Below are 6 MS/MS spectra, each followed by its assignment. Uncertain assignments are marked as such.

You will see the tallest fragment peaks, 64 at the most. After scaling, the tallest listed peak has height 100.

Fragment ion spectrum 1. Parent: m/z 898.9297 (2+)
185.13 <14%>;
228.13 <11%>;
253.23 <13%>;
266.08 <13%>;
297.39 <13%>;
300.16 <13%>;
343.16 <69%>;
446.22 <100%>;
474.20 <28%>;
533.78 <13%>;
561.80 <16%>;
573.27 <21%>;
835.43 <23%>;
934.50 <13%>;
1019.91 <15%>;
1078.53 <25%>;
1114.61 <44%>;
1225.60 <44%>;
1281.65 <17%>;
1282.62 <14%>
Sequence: (+43.01)-ALDMVFGIDQFAPDSK [weak]
Fragment matches:
| m/z | ion |
|---|---|
| 228.13 | b2 |
| 343.16 | b3 |
| 446.22 | y4 |
| 474.20 | b4 |
| 573.27 | b5 |

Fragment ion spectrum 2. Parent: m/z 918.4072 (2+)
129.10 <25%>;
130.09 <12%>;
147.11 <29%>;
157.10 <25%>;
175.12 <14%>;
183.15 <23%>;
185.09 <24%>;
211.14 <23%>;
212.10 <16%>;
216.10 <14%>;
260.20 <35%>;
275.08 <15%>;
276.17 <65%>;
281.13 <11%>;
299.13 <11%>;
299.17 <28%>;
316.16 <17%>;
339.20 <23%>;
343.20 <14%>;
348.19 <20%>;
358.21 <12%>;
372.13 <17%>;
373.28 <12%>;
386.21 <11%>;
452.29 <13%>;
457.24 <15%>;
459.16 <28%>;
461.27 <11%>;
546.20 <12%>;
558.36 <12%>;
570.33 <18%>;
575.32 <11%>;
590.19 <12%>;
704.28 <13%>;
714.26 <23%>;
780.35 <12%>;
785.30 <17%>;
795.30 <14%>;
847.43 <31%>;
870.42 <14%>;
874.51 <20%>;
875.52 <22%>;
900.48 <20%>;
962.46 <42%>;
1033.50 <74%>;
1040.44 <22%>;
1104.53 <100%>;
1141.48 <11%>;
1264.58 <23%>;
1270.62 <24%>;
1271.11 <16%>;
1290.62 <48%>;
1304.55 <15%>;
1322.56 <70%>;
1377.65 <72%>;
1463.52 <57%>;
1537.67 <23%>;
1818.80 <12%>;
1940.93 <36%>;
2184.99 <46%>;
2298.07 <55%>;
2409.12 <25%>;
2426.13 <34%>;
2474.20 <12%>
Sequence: LGQSQPTSLEHDMETY [weak]
Fragment matches:
| m/z | ion |
|---|---|
| 299.17 | b3 |
| 358.21 | a4 |
| 386.21 | b4 |
| 795.30 | y6 |
| 1304.55 | y11-H2O |
| 1322.56 | y11 |
| 1537.67 | y13 |

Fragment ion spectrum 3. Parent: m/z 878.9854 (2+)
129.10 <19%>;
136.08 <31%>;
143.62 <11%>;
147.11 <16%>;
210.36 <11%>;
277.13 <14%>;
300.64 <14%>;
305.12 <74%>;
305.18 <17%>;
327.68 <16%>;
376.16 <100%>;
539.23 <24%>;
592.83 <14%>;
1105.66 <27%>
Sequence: (+43.01)-GGFAYLGLFTLLGVTGK [weak]
Fragment matches:
| m/z | ion |
|---|---|
| 129.10 | y1-H2O |
| 136.08 | immonium Y |
| 147.11 | y1 |
| 277.13 | a3 |
| 305.12 | b3 |
| 305.18 | y3 |
| 376.16 | b4 |
| 539.23 | b5 |
| 1105.66 | y11 |

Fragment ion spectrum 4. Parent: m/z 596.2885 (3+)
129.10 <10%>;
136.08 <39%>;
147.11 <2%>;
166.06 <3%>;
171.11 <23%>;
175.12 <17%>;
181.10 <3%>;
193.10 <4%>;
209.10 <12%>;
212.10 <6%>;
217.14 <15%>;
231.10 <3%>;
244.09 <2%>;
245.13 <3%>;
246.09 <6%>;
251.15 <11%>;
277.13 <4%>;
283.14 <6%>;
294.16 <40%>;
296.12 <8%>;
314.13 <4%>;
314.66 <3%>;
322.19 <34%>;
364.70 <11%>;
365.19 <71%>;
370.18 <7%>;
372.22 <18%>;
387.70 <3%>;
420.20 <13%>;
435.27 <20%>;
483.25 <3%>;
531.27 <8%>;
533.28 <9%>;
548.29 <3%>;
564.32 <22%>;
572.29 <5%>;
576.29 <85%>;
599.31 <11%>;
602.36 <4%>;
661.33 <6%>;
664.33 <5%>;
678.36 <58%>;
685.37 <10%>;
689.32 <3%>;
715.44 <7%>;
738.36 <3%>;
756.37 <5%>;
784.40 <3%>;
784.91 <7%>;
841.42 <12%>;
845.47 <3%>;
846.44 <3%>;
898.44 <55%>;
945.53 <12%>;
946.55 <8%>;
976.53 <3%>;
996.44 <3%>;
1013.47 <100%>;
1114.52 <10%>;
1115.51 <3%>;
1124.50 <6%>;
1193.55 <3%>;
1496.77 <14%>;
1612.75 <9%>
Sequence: (+43.01)-IHAPNPTDGYNEIFR [strong]
Precursor error: +0.1 ppm; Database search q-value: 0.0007; Source protein: Uncharacterized protein (NEMVEDRAFT_v1g243058, A7S5T2); Protein's organism: Nematostella vectensis; Order taken from the database: I1-H2, P4-N5
Fragment matches:
| m/z | ion |
|---|---|
| 129.10 | a1 |
| 136.08 | immonium Y |
| 175.12 | y1 |
| 209.10 | internal HA |
| 212.10 | internal PN |
| 244.09 | internal NE |
| 283.14 | internal APN |
| 294.16 | b2 |
| 296.12 | internal PTD-H2O |
| 314.13 | internal PTD |
| 322.19 | y2 |
| 365.19 | b3 |
| 387.70 | b7²⁺ |
| 420.20 | internal HAPN |
| 435.27 | y3 |
| 548.29 | a5 |
| 564.32 | y4 |
| 576.29 | b5 |
| 661.33 | y5-NH3 |
| 678.36 | y5 |
| 756.37 | b7-H2O |
| 841.42 | y6 |
| 898.44 | y7 |
| 996.44 | y8-NH3 |
| 1013.47 | y8 |
| 1114.52 | y9 |
| 1193.55 | y10-H2O |
| 1612.75 | b14 |

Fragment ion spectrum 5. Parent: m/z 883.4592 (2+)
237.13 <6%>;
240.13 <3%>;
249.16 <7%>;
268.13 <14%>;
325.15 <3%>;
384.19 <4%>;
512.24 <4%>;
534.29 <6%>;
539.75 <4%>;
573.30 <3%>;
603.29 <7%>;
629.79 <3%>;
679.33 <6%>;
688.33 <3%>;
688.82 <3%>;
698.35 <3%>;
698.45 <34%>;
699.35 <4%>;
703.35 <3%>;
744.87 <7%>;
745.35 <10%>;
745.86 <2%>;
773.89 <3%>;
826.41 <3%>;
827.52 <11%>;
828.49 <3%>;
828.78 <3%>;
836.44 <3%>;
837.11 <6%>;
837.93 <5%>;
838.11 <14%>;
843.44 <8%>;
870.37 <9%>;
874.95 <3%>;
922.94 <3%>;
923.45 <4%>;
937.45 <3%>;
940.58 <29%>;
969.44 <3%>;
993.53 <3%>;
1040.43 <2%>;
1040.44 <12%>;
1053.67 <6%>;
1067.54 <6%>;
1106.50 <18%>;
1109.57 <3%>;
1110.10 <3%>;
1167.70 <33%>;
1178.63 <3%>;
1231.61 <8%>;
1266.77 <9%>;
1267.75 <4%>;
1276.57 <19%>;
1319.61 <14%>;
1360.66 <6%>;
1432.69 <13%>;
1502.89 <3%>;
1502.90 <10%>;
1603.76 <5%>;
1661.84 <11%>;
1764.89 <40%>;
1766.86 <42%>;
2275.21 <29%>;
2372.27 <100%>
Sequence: LYKEYLQ(+0.98)QSVGAHDL via the M+1 peak [very weak] or LYKEYLQQSVGAHDL via the M+2 peak [very weak] or LYKEYLQQ(+0.98)SVGAHDL via the M+1 peak [very weak]
The 1 Da shift has two readings: isotope or deamidation.
Fragment matches, taking the likeliest candidate:
| m/z | ion |
|---|---|
| 249.16 | a2 |
| 384.19 | y3 |
| 512.24 | y5 |
| 534.29 | b4 |
| 698.35 | y7 |
| 699.35 | y7+i |
| 744.87 | y13²⁺ |
| 826.41 | y8 |
| 937.45 | y9-H2O |
| 1067.54 | b8 |
| 1231.61 | y11 |
| 1360.66 | y12 |
| 1764.89 | prec |

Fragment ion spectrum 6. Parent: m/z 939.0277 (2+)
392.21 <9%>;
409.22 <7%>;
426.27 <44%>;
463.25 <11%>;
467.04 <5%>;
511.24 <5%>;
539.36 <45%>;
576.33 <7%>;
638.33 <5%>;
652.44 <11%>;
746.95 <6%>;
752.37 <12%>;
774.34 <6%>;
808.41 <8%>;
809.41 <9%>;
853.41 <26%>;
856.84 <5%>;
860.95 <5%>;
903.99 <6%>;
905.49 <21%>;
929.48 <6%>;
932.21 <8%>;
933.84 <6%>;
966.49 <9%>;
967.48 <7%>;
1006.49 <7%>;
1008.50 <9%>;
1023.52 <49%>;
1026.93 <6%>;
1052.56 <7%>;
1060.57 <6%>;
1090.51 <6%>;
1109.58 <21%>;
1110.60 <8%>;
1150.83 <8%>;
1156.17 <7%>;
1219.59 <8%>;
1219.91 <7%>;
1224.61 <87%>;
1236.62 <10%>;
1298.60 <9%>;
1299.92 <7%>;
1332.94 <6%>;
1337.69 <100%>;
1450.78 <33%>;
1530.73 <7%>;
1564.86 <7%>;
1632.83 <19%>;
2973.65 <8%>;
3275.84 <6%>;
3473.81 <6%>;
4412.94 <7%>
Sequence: LSFVELDTTLAIDKRR [very weak] or VLGVGINGKVLEC(+57.02)FDKK via the M+1 peak [very weak]
The fragments do not clearly separate these candidates.
Fragment matches, taking the likeliest candidate:
| m/z | ion |
|---|---|
| 1006.49 | b9 |

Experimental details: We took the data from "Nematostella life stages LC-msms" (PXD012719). Species: Nematostella vectensis. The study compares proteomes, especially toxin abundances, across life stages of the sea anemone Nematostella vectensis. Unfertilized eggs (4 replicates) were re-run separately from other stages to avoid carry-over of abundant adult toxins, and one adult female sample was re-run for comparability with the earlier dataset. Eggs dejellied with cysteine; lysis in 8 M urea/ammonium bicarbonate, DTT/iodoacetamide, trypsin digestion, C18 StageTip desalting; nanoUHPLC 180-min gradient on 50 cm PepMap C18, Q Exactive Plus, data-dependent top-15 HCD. Digestion was done with trypsin. These are deconvoluted peaks, so an ion of higher charge, the precursor included, can appear at its 1+ m/z.